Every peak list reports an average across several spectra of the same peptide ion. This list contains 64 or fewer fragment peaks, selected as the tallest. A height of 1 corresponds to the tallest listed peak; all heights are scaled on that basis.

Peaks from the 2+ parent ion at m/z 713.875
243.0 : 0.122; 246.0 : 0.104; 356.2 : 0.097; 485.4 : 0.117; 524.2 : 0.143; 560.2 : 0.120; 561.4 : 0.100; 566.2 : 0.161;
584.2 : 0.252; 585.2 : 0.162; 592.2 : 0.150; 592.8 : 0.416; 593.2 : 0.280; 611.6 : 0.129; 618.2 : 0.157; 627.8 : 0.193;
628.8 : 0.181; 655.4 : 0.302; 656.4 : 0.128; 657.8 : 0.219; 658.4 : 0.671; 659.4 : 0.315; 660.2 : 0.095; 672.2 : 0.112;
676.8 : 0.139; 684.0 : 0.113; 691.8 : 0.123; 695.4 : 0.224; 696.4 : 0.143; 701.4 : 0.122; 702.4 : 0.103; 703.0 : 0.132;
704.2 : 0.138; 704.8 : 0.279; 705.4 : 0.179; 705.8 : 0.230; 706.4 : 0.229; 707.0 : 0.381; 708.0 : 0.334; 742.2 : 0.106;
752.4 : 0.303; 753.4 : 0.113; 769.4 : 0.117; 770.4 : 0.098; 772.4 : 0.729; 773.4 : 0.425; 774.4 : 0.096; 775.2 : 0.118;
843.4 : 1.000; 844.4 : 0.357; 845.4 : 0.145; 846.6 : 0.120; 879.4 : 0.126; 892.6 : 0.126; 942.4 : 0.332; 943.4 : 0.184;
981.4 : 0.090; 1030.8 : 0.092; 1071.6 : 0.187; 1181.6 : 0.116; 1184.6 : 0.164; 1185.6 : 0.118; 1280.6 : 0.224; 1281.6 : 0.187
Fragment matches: {"658.4": "y6", "772.4": "y7 +N", "843.4": "y8 +A", "942.4": "y9 +V", "1071.6": "y10 +E", "1184.6": "y11 +I", "592.8": "y11^2", "243.0": "b2 +LE", "356.2": "b3 +I", "485.4": "b4 +E", "655.4": "b6 +VA", "769.4": "b7 +N", "981.4": "b9 +PD", "1181.6": "b11 +AE", "1280.6": "b12 +V", "752.4": "b7-NH3", "704.8": "parent-H2O^2", "656.4": "b6 isotope", "659.4": "y6 isotope", "753.4": "b7-NH3 isotope", "773.4": "y7 isotope", "844.4": "y8 isotope", "943.4": "y9 isotope", "1185.6": "y11 isotope", "1281.6": "b12 isotope"}
Sequence: LEIEVANPDAEVK
Confidence: very high
Calculated monoisotopic mass: 1425.7351 Da | Residues whose order the peaks leave open: L1-E2, P8-D9, A10-E11

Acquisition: Organism: Danio rerio. The fragmentation method was CID. Fragments were measured at unit resolution, so match them within 0.5 m/z.